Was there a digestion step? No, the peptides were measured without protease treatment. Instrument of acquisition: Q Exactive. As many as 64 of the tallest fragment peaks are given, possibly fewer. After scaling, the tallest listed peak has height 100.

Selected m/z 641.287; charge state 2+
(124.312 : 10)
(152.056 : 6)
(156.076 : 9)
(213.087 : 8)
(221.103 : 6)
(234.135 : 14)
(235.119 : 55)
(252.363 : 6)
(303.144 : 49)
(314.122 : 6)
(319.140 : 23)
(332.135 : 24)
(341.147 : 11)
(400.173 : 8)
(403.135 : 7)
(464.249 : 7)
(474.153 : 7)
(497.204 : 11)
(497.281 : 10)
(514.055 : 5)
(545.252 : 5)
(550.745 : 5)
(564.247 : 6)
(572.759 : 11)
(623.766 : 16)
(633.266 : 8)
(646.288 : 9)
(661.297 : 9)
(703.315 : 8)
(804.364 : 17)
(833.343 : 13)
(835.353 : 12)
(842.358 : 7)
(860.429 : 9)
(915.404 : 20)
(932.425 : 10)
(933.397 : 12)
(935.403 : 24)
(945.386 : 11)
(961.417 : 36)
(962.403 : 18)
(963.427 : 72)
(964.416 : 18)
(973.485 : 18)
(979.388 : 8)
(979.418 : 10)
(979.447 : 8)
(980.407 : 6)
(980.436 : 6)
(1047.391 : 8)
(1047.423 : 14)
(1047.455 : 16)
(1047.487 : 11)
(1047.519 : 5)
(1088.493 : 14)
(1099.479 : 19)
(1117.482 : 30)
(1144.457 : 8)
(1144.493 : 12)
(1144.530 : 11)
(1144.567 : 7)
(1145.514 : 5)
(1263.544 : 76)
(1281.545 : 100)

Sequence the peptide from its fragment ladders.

For precursor m/z 641.287 and charge 2+: neutral mass 1280.559 Da.

For the y series, read from the C-terminus and start from water plus a proton (19.018):
y2 303.144: +284.126 = a gap that may be F + H (this step gives no order)
y4 545.252: +242.108 = a gap that may be E + L/I, or N + Q (this step gives no order)
y5 646.288: +101.036 = T
y6 703.315: +57.027 = G
y7 804.364: +101.049 = T
y8 932.425: +128.061 = Q
y9 1047.455: +115.030 = D
y10 1144.493: +97.038 = P
From the final y ion to the full peptide (MH+): 137.07 = H

With a proton (1.007) as the starting point, the b ladder from the N-terminus reads:
b2 235.119: +234.112 = a gap that may be A + Y, or F + S, or H + P (this step gives no order)
b(n) 979.418: +744.299 = a gap (residues unknown)
Between the last b ion and the whole peptide (MH+ - H2O): 284.14 = a gap that may be F + H (this step gives no order)

Partial sequence: HPDQTGT[242.108 Da][284.126 Da].

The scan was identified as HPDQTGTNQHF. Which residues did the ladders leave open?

The gap of 242.108 is NQ, calculated 242.102.
The gap of 284.126 is HF, calculated 284.127.
Total: 1280.553 Da calculated, 1280.559 Da from the precursor.

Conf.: almost certain, 99%
Fragment annotation: 235.119 b2; 303.144 y2; 332.135 b3-H2O; 341.147 internal PDQ; 545.252 y4; 564.247 y10-NH3 2+; 572.759 y10 2+; 646.288 y5; 703.315 y6; 804.364 y7; 833.343 b8-H2O; 915.404 y8-NH3; 932.425 y8; 961.417 b9-H2O; 962.403 b9-NH3; 979.418 b9; 1047.455 y9; 1144.493 y10